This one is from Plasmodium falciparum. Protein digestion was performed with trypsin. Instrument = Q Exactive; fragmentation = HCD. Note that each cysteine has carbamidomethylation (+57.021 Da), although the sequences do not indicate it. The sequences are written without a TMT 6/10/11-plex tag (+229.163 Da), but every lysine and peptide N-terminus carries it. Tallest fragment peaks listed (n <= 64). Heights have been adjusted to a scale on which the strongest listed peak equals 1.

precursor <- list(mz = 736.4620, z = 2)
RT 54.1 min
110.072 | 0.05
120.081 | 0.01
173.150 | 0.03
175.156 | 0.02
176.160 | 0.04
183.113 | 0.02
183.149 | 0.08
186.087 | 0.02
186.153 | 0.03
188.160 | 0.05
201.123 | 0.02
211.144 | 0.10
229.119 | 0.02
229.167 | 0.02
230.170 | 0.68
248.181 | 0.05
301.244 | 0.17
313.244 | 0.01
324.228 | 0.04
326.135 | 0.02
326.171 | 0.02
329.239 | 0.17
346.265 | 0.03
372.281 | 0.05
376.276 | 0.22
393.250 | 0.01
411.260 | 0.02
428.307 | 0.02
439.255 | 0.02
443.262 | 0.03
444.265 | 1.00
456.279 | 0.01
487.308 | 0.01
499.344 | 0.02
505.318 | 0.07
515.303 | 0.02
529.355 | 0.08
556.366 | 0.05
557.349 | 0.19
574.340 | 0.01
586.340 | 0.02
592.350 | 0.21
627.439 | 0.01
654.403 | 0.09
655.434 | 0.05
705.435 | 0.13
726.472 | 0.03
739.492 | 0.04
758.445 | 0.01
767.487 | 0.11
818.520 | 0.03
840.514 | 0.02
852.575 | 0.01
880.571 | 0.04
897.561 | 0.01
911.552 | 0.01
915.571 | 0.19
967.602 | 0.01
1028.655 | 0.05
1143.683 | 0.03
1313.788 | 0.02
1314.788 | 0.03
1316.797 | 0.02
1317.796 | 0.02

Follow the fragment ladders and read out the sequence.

With a charge of 2+, the precursor at m/z 736.4620 amounts to 1470.909 Da as a neutral molecule.

y series, C-terminal end first, starting from the mass of water plus a proton (19.018):
y1 376.276: +357.258 = K(+229.16)
y2 505.318: +129.042 = E
y3 592.350: +87.032 = S
y4 705.435: +113.085 = L/I
y5 818.520: +113.085 = L/I
y6 915.571: +97.051 = P
y7 1028.655: +113.084 = L/I
y8 1143.683: +115.028 = D
Delta (MH+ - last y): 328.23 = V with the terminal +229.16

For the b series, read from the N-terminus and start from a proton (1.007):
b1 329.239: +328.232 = V with the terminal +229.16
b2 444.265: +115.026 = D
b3 557.349: +113.084 = L/I
b4 654.403: +97.054 = P
b5 767.487: +113.084 = L/I
b6 880.571: +113.084 = L/I
b7 967.602: +87.031 = S
Delta mass, final b ion to full peptide (MH+ minus water): 486.30 = a gap consistent with E + K(+229.16)

The matching sequence is VDLPIISEK, which has a calculated mass of 1470.906 Da. The masses do not tell L from I, so that choice is not read from the ladders.

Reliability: firm, 99%
Matched peaks:
ion	m/z
y1	376.276
y2	505.318
y3	592.350
y4	705.435
y5	818.520
y6	915.571
y7	1028.655
y8	1143.683
b1	329.239
b2	444.265
b3	557.349
b4	654.403
b5	767.487
b6	880.571
b7	967.602
y2-H2O	487.308
y3-H2O	574.340
y6-H2O	897.561
a1	301.244
a3	529.355
a5	739.492
a6	852.575
internal-IS-H2O	183.113
internal-LP-CO	183.149
internal-IS	201.123
internal-LP	211.144
internal-DL	229.119
internal-LPI	324.228
internal-DLP	326.171
internal-PIIS	411.260
internal-DLPI	439.255
whole tag	230.170